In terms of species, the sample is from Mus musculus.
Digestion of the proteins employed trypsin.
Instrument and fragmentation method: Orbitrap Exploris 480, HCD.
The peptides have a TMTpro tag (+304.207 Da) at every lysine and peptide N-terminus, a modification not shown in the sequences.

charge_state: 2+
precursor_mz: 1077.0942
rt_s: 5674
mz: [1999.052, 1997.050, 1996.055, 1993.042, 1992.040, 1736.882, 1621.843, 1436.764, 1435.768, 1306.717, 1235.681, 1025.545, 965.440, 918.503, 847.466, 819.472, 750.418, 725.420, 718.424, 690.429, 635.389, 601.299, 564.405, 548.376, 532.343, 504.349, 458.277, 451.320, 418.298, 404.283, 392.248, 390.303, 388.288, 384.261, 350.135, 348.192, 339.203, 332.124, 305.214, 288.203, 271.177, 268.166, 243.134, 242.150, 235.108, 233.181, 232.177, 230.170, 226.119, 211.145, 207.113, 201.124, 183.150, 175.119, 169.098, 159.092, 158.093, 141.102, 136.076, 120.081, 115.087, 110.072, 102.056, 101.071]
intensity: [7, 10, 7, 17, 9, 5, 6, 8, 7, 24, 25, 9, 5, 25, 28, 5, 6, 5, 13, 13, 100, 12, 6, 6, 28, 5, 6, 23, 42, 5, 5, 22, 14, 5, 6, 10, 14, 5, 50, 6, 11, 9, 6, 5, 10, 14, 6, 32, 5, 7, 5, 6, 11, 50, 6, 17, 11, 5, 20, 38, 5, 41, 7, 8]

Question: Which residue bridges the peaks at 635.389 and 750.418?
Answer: The spacing comes out at 115.029. That corresponds to aspartate (D), residue mass 115.027.

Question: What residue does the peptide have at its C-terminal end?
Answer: R, that is, arginine.

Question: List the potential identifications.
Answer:
* LNWEAPLGAFDSFLLR, probability 0.99

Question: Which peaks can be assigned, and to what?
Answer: {"imm E": 102.06, "imm F": 120.08, "int AP-CO": 141.10, "y1-NH3": 158.09, "imm W": 159.09, "int AP": 169.10, "y1": 175.12, "int PL-CO": 183.15, "int SF-CO": 207.11, "int PL": 211.15, "int SF": 235.11, "int LGA": 242.15, "int PLG": 268.17, "y2-NH3": 271.18, "y2": 288.20, "cleaved tag": 305.21, "int FDS-H2O": 332.12, "int APLG": 339.20, "int SFL": 348.19, "int FDS": 350.14, "y3-NH3": 384.26, "a1": 390.30, "b1": 418.30, "a2": 504.35, "b2": 532.34, "int PLGAFD": 601.30, "y5": 635.39, "a3": 690.43, "b3": 718.42, "y6": 750.42, "a4": 819.47, "b4": 847.47, "b5": 918.50, "y9": 1025.55, "y11": 1235.68, "y12": 1306.72, "y13": 1435.77, "y13 isotope": 1436.76, "y14": 1621.84}

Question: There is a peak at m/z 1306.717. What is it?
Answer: The ion y12 accounts for m/z 1306.717: the last 12 residues (APLGAFDSFLLR), charge 1+.

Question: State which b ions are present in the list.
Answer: b1, b2, b3, b4 and b5.